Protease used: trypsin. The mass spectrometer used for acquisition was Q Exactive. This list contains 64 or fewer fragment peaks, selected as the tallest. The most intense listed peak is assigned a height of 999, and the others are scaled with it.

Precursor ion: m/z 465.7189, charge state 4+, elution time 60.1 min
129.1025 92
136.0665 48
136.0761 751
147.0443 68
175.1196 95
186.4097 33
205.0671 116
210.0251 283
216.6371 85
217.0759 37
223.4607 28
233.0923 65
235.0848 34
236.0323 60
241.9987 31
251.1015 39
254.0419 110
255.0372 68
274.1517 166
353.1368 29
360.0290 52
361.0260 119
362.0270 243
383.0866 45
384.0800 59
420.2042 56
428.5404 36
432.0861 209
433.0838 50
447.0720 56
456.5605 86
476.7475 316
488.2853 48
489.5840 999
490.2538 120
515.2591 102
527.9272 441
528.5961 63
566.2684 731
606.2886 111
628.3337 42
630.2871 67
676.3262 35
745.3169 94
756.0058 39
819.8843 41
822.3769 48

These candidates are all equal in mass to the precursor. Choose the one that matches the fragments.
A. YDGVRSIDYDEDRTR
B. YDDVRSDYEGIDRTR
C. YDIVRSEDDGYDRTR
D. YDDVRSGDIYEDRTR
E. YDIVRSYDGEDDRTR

D, peptide YDDVRSGDIYEDRTR. The b and y ions that match come to 6 for A, 8 for B, 5 for C, 10 for D and 5 for E.

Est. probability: 99%
Assignments: 136.0761 immonium Y | 175.1196 y1+ | 216.6371 y3++ | 251.1015 a2+ | 274.1517 y4++ | 420.2042 y6++ | 456.5605 y11+++ | 476.7475 y7++ | 489.5840 y12+++ | 527.9272 y13+++ | 566.2684 y14+++ | 606.2886 y10++ | 822.3769 y6-NH3+